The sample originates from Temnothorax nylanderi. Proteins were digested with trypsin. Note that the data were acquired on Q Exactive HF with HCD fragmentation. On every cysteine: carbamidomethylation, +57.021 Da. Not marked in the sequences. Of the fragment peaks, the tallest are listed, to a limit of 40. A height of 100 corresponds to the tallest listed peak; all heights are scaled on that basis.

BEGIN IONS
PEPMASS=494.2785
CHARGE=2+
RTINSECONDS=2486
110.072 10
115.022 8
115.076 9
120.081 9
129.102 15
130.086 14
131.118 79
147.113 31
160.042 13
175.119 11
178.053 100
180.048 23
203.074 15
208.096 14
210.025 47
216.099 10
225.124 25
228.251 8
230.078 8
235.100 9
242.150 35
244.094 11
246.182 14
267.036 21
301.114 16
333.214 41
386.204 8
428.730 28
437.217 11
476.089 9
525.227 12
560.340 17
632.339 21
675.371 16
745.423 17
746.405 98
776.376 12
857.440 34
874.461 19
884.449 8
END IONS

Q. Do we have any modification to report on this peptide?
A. No, none to report.

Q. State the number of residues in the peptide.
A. Number of residues: 9.

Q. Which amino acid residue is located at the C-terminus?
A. K = lysine.

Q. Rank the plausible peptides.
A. LQADNISVK 0.99

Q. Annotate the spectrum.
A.
y1-H2O: 129.102
y1-NH3: 130.086
y1: 147.113
b2-NH3: 225.124
int(DN): 230.078
b2: 242.150
y2: 246.182
int(ADN): 301.114
y3: 333.214
y8-H2O++: 428.730
b5-NH3: 525.227
y5: 560.340
y6: 675.371
y7: 746.405
y8-NH3: 857.440
y8: 874.461